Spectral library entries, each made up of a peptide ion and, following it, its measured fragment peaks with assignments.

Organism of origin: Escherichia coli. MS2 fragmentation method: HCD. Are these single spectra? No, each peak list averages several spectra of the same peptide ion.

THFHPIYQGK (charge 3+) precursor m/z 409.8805
m/z=85.085 | i=0.04 / m/z=86.097 | i=0.92 | label=immonium L/I / m/z=87.056 | i=0.06 / m/z=101.071 | i=0.16 | label=immonium Q / m/z=101.108 | i=0.04 | label=immonium K / m/z=102.055 | i=0.09 /
m/z=104.053 | i=0.08 / m/z=110.072 | i=1.00 | label=immonium H / m/z=120.081 | i=0.19 | label=immonium F / m/z=122.071 | i=0.07 / m/z=129.066 | i=0.04 / m/z=129.102 | i=0.69 | label=y1-H2O /
m/z=130.086 | i=0.40 | label=y1-NH3 / m/z=136.076 | i=0.72 | label=immonium Y / m/z=138.066 | i=0.03 / m/z=147.113 | i=0.45 | label=y1 / m/z=157.097 | i=0.05 / m/z=157.134 | i=0.04 /
m/z=166.061 | i=0.20 / m/z=167.093 | i=0.15 / m/z=175.119 | i=0.20 / m/z=181.097 | i=0.12 / m/z=183.113 | i=0.06 / m/z=183.149 | i=0.50 | label=int(PI-CO) /
m/z=185.092 | i=0.04 / m/z=186.124 | i=0.06 | label=y2-H2O / m/z=195.088 | i=0.24 / m/z=197.603 | i=0.06 / m/z=204.134 | i=0.30 | label=y2 / m/z=209.139 | i=0.04 /
m/z=211.119 | i=0.04 | label=a2 / m/z=211.144 | i=0.16 | label=int(PI) / m/z=215.139 | i=0.14 / m/z=221.103 | i=0.07 | label=b2-H2O / m/z=222.087 | i=0.09 / m/z=226.115 | i=0.05 /
m/z=235.119 | i=0.05 | label=int(HP) / m/z=239.113 | i=0.43 | label=b2 / m/z=240.098 | i=0.17 / m/z=243.134 | i=0.07 / m/z=248.126 | i=0.05 / m/z=257.139 | i=0.26 /
m/z=268.108 | i=0.12 / m/z=286.138 | i=0.05 / m/z=292.129 | i=0.13 | label=int(YQ) / m/z=301.130 | i=0.05 / m/z=302.161 | i=0.04 / m/z=302.671 | i=0.08 /
m/z=313.129 | i=0.06 / m/z=314.181 | i=0.07 | label=y3-H2O / m/z=315.166 | i=0.13 | label=y3-NH3 / m/z=332.192 | i=0.12 | label=y3 / m/z=353.198 | i=0.21 | label=y6++ / m/z=368.172 | i=0.04 | label=b3-H2O /
m/z=374.207 | i=0.04 | label=int(PIY) / m/z=386.182 | i=0.36 | label=b3 / m/z=404.183 | i=0.20 / m/z=422.193 | i=0.08 | label=int(HFH) / m/z=450.188 | i=0.07 / m/z=460.220 | i=0.05 /
m/z=495.255 | i=0.49 | label=y4 / m/z=523.241 | i=0.15 | label=b4 / m/z=608.340 | i=0.19 | label=y5 / m/z=705.393 | i=0.26 | label=y6
How sure: very strong

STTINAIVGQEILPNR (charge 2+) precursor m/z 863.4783
m/z=120.081 | i=0.16 / m/z=129.102 | i=0.35 / m/z=130.086 | i=0.06 / m/z=136.076 | i=0.13 / m/z=147.113 | i=0.12 / m/z=159.092 | i=0.10 /
m/z=169.134 | i=0.15 / m/z=171.076 | i=0.24 | label=b2-H2O / m/z=175.119 | i=0.37 | label=y1 / m/z=183.149 | i=0.07 | label=int(LP-CO) / m/z=185.092 | i=0.08 / m/z=185.165 | i=0.10 | label=int(IV-CO) /
m/z=187.144 | i=0.22 | label=int(TI-CO) / m/z=189.087 | i=0.08 | label=b2 / m/z=197.129 | i=0.17 | label=int(TI-H2O) / m/z=201.124 | i=0.07 / m/z=211.144 | i=0.11 | label=int(LP) / m/z=212.103 | i=0.13 | label=int(PN) /
m/z=213.087 | i=0.04 / m/z=213.160 | i=0.08 | label=int(IV) / m/z=215.139 | i=0.17 | label=int(TI) / m/z=226.119 | i=0.17 / m/z=227.102 | i=0.11 / m/z=228.134 | i=0.12 | label=int(IN) /
m/z=230.114 | i=0.09 / m/z=244.130 | i=0.22 / m/z=254.113 | i=0.39 / m/z=272.124 | i=0.64 | label=b3-H2O / m/z=290.134 | i=0.10 | label=b3 / m/z=298.176 | i=0.06 /
m/z=311.171 | i=0.08 | label=int(TIN-H2O) / m/z=329.182 | i=0.11 | label=int(TIN) / m/z=339.202 | i=0.07 / m/z=341.183 | i=0.07 / m/z=369.187 | i=0.33 | label=y3-NH3 / m/z=382.209 | i=0.11 /
m/z=385.209 | i=0.13 | label=b4-H2O / m/z=386.214 | i=1.00 | label=y3 / m/z=428.213 | i=0.11 | label=int(GQEI) / m/z=499.300 | i=0.37 | label=y4 / m/z=500.234 | i=0.10 | label=b5-NH3 / m/z=535.252 | i=0.07 /
m/z=552.278 | i=0.13 / m/z=553.264 | i=0.10 / m/z=570.287 | i=0.12 | label=b6-H2O / m/z=571.276 | i=0.08 | label=b6-NH3 / m/z=588.299 | i=0.15 | label=b6 / m/z=612.383 | i=0.21 | label=y5 /
m/z=741.426 | i=0.13 | label=y6 / m/z=869.487 | i=0.11 | label=y7 / m/z=926.505 | i=0.88 | label=y8 / m/z=1025.574 | i=0.93 | label=y9 / m/z=1138.660 | i=0.47 | label=y10 / m/z=1209.696 | i=0.28 | label=y11 /
m/z=1306.714 | i=0.08 | label=y12-NH3 / m/z=1323.738 | i=0.49 | label=y12
How sure: very strong

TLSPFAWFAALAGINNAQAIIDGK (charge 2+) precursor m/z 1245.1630
m/z=175.120 | i=0.08 / m/z=204.136 | i=0.31 | label=y2 / m/z=215.141 | i=0.10 | label=b2 / m/z=217.135 | i=0.13 | label=int(PF-CO) / m/z=245.132 | i=0.17 | label=int(PF) / m/z=316.168 | i=0.34 | label=int(PFA) /
m/z=319.164 | i=0.39 | label=y3 / m/z=332.162 | i=0.09 | label=int(SPF) / m/z=360.196 | i=0.19 / m/z=403.200 | i=0.13 | label=int(SPFA) / m/z=432.249 | i=0.46 | label=y4 / m/z=466.978 | i=0.10 /
m/z=474.255 | i=0.12 / m/z=502.246 | i=0.18 | label=int(PFAW) / m/z=545.336 | i=0.24 | label=y5 / m/z=589.282 | i=0.11 / m/z=599.323 | i=0.25 | label=b6-H2O / m/z=616.371 | i=0.34 | label=y6 /
m/z=617.341 | i=0.16 / m/z=621.322 | i=0.07 / m/z=649.317 | i=0.15 | label=int(PFAWF) / m/z=652.310 | i=0.09 / m/z=720.357 | i=0.16 | label=int(PFAWFA) / m/z=723.351 | i=0.07 /
m/z=736.352 | i=0.09 / m/z=740.378 | i=0.08 / m/z=744.429 | i=0.18 | label=y7 / m/z=765.395 | i=0.10 / m/z=785.404 | i=0.19 | label=b7-H2O / m/z=791.393 | i=0.19 /
m/z=803.416 | i=0.14 | label=b7 / m/z=815.469 | i=0.15 | label=y8 / m/z=827.435 | i=0.07 / m/z=836.435 | i=0.11 / m/z=897.523 | i=0.10 / m/z=904.479 | i=0.14 /
m/z=929.512 | i=0.15 | label=y9 / m/z=932.477 | i=0.13 | label=b8-H2O / m/z=950.487 | i=0.12 | label=b8 / m/z=961.483 | i=0.07 / m/z=975.514 | i=0.09 / m/z=992.512 | i=0.08 /
m/z=1003.513 | i=0.12 | label=b9-H2O / m/z=1021.526 | i=0.10 | label=b9 / m/z=1043.556 | i=0.43 | label=y10 / m/z=1062.551 | i=0.07 / m/z=1074.550 | i=0.18 | label=b10-H2O / m/z=1092.562 | i=0.13 | label=b10 /
m/z=1156.639 | i=0.16 | label=y11 / m/z=1187.633 | i=0.08 | label=b11-H2O / m/z=1196.638 | i=0.09 | label=y12-NH3 / m/z=1205.643 | i=0.08 | label=b11 / m/z=1213.662 | i=1.00 | label=y12 / m/z=1220.073 | i=0.10 /
m/z=1227.665 | i=0.13 / m/z=1228.652 | i=0.13 / m/z=1267.676 | i=0.08 | label=y13-NH3 / m/z=1284.701 | i=0.83 | label=y13 / m/z=1397.786 | i=0.44 | label=y14 / m/z=1468.823 | i=0.45 | label=y15 /
m/z=1539.862 | i=0.45 | label=y16 / m/z=1686.930 | i=0.39 | label=y17 / m/z=1873.022 | i=0.21 | label=y18 / m/z=1945.040 | i=0.08
How sure: very strong